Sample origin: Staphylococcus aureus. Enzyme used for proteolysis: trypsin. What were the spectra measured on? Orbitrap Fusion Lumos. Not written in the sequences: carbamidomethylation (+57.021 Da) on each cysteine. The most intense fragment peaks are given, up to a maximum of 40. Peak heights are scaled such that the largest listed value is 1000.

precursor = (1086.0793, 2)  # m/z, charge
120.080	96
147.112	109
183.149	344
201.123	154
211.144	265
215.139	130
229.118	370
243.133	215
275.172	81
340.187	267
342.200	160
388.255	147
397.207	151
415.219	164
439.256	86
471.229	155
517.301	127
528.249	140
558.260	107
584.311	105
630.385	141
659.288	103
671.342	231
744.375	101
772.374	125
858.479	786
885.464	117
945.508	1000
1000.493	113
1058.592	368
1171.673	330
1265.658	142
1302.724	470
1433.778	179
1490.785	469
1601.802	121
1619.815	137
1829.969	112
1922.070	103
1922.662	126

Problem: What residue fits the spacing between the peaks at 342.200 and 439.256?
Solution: The gap equals 97.056 and corresponds to proline (P), which has a residue mass of 97.053.

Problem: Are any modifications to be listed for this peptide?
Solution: No modifications to list.

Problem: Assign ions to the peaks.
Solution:
y1 147.112
y2 275.172
y3 388.255
y4 517.301
y5 630.385
y7 858.479
y8 945.508
y9 1058.592
y10 1171.673
y11 1302.724
y12 1433.778
y13 1490.785
y14 1619.815
y16 1829.969
b2 229.118
b3 342.200
b4 439.256
b9 1000.493
y14-H2O 1601.802
a2 201.123
int. LP-CO 183.149
int. LP 211.144
int. EL-CO 215.139
int. EL 243.133
int. ELP 340.187
int. PIEG 397.207
int. PMLE 471.229
int. PIEGM 528.249
int. PMLEL 584.311
int. PIEGMM 659.288

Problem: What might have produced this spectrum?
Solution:
1. VELPIEGMMLISPMLELQK (secure)